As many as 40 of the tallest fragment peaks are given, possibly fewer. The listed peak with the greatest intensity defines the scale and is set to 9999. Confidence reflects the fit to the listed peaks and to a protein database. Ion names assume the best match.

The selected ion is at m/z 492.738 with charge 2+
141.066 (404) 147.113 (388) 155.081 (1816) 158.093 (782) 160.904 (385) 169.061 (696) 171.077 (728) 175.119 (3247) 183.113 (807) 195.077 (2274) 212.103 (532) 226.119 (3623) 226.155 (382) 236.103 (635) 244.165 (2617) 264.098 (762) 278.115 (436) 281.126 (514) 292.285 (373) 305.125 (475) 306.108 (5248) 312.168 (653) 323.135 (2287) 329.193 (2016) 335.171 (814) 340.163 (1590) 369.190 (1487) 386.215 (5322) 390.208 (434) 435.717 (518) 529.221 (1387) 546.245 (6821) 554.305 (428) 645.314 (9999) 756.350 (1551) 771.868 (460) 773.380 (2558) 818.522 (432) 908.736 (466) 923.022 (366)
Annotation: 155.081 [int. GP] | 158.093 [y1-NH3] | 175.119 [y1] | 195.077 [b2-NH3] | 212.103 [b2] | 226.119 [int. PQ] | 312.168 [a3] | 323.135 [b3-NH3] | 329.193 [y3] | 340.163 [b3] | 369.190 [y4-NH3] | 386.215 [y4] | 435.717 [y8^2+] | 529.221 [y5-NH3] | 546.245 [y5] | 645.314 [y6] | 756.350 [y7-NH3] | 773.380 [y7]
Call: NPQVC(cam)GPGR
Est. probability: 99%
Runners-up: none
Modifications: carbamidomethylation on C5; Chemical formula: C39H65N15O13S; Share of listed intensity explained: 73%; Bonds covered: 7 of 8; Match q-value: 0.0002; Observed mass: 983.461 Da

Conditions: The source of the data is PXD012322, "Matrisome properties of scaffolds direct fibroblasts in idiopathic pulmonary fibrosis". Sample source (organism): Homo sapiens. The study compares decellularized lung scaffolds from healthy donors and idiopathic pulmonary fibrosis (IPF) patients for biomechanics and matrisome composition. Healthy primary lung fibroblasts were repopulated onto both scaffold types in heavy SILAC medium and followed for up to 9 days, so newly made (heavy) proteins could be told apart from preexisting scaffold (light) proteins. Experimental condition: clinical group: healthy. Enzyme used for proteolysis: trypsin. How were the spectra acquired? On Q Exactive, using HCD.